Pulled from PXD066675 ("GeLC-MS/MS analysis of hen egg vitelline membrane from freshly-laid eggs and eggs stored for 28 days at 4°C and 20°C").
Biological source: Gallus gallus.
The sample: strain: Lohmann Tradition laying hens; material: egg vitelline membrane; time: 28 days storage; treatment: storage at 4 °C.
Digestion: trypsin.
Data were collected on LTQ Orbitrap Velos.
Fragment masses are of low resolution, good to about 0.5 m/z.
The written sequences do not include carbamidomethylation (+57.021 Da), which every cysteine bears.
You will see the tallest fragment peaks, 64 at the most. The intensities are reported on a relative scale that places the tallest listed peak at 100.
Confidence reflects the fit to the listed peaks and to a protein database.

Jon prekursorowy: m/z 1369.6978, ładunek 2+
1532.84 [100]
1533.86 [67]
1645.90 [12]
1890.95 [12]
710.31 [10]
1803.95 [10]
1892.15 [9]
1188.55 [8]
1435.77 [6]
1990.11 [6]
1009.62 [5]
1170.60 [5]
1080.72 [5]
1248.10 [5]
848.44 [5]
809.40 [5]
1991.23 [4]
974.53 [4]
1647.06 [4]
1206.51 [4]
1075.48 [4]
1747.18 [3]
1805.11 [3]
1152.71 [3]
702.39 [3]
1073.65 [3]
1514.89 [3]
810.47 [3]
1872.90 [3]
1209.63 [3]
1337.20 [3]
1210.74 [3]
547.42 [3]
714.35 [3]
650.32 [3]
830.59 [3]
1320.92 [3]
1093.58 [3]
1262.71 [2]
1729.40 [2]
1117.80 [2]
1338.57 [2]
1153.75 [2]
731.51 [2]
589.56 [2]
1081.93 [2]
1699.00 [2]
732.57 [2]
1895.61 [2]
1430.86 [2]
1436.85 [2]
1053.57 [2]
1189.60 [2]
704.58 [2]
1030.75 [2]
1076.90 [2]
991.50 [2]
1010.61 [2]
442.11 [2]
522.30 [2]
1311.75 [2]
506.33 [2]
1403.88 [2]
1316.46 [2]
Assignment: VQCVFDVSGTLPPEEASLVYFPKR
Confidence: high
Elemental formula: C125H192N30O37S
Calculated mass: 2737.3785 Da
Precursor mass error: +0.9 ppm
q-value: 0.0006
Precursor neutral mass: 2737.381 Da
Marked peaks:
y4 547.42
y5 710.31
y6 809.40
y6 13C 810.47
b7 848.44
b9-H2O 974.53
y8 1009.62
y8 13C 1010.61
b10-H2O 1075.48
y9 1080.72
b10 1093.58
b11-H2O 1188.55
b11 1206.51
y10 1209.63
y11 1338.57
y12 1435.77
y12 13C 1436.85
y13-H2O 1514.89
y13 1532.84
y13 13C 1533.86
y14 1645.90
y14 13C 1647.06
y16 1803.95
y16 13C 1805.11
y17-H2O 1872.90
y17 1890.95
y18 1990.11
y18 13C 1991.23